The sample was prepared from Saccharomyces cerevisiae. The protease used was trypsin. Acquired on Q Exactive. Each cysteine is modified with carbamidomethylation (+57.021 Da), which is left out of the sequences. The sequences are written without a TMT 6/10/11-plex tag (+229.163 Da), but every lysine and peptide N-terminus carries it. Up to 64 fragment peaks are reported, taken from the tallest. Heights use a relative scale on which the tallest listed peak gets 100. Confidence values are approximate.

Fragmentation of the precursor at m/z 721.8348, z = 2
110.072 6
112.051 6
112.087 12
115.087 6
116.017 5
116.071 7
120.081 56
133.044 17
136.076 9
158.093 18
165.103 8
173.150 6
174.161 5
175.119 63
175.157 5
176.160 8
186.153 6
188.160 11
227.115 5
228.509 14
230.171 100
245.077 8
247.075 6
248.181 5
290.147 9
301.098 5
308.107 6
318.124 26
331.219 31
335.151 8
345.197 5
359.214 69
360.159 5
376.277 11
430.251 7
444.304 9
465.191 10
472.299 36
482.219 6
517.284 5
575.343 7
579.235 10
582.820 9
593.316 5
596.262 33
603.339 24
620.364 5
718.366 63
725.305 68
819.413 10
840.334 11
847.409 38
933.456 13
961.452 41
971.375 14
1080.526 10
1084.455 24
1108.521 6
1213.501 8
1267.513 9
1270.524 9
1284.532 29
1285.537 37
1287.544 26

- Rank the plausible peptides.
  ELMDENFCR
ID confidence: 0.99

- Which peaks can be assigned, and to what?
  175.119,y1
335.151,y2
482.219,y3
596.262,y4
725.305,y5
840.334,y6
971.375,y7
1084.455,y8
359.214,b1
472.299,b2
603.339,b3
718.366,b4
847.409,b5
961.452,b6
1108.521,b7
158.093,y1-NH3
318.124,y2-NH3
465.191,y3-NH3
579.235,y4-NH3
331.219,a1
444.304,a2
575.343,a3
819.413,a5
933.456,a6
1080.526,a7
245.077,DE internal
247.075,MD internal
308.107,FC internal
360.159,LMD internal
112.087,imm(R-NH3)
120.081,imm(F)
133.044,imm(C(cam))
230.171,whole tag

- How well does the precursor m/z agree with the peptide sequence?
  The theoretical value, m/z 721.8339, yields a relative error of +1.2 ppm.

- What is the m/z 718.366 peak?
  m/z 718.366 corresponds to b4, i.e. the first 4 residues (ELMD), charge 1+.

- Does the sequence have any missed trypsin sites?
  None.